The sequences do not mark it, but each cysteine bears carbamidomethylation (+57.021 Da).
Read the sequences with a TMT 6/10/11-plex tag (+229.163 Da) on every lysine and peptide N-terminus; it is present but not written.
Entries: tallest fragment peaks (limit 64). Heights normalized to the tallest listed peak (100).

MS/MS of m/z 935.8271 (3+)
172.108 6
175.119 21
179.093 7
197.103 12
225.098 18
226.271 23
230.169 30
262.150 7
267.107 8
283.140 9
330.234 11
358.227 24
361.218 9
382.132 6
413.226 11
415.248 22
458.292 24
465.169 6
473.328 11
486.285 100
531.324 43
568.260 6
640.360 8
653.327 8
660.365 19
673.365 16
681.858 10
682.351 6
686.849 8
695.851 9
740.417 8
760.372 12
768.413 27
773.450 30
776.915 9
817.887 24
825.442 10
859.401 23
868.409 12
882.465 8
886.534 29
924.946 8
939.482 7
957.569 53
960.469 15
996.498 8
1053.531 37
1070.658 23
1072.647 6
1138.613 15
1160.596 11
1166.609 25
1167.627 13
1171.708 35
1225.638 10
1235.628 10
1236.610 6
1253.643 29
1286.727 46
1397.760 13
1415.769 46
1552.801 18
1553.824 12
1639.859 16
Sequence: QGAPGQGGGGGLSHEDTLALLEGLVSR
Probability correct: 99%
Next best: none
Mods: only the fixed ones
Monoisotopic mass: 2804.4620 Da
Precursor mass error: -0.9 ppm
Bonds covered: 24 of 26
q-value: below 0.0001
Measured neutral mass: 2804.459 Da
Peak labels:
  175.119 y1
  262.150 y2
  361.218 y3
  531.324 y5
  660.365 y6
  773.450 y7
  886.534 y8
  957.569 y9
  1070.658 y10
  1171.708 y11
  1286.727 y12
  1415.769 y13
  776.915 y14(2+)
  1639.859 y15
  1160.596 y24(2+)
  358.227 b1
  415.248 b2
  486.285 b3
  640.360 b5
  768.413 b6
  825.442 b7
  882.465 b8
  939.482 b9
  996.498 b10
  1053.531 b11
  1166.609 b12
  1253.643 b13
  695.851 b14(2+)
  760.372 b15(2+)
  817.887 b16(2+)
  868.409 b17(2+)
  924.946 b18(2+)
  960.469 b19(2+)
  172.108 y3-H2O(2+)
  1397.760 y13-H2O
  1235.628 b13-H2O
  1236.610 b13-NH3
  686.849 b14-H2O(2+)
  859.401 b17-H2O(2+)
  330.234 a1
  458.292 a3
  1138.613 a12
  1225.638 a13
  197.103 internal-SH-CO
  225.098 internal-SH
  267.107 internal-HE
  283.140 internal-PGQ
  382.132 internal-HED
  230.169 cleaved tag

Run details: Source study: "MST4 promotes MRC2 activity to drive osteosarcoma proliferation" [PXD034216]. The analysed material came from Homo sapiens. Recorded for this sample: strain: SaOS-2; material: osteosarcoma cells; tmt mix: MST4 overexpression and empty vector control, three replicates each. Digestion protease: trypsin. Which instrument and fragmentation? Orbitrap Fusion and HCD.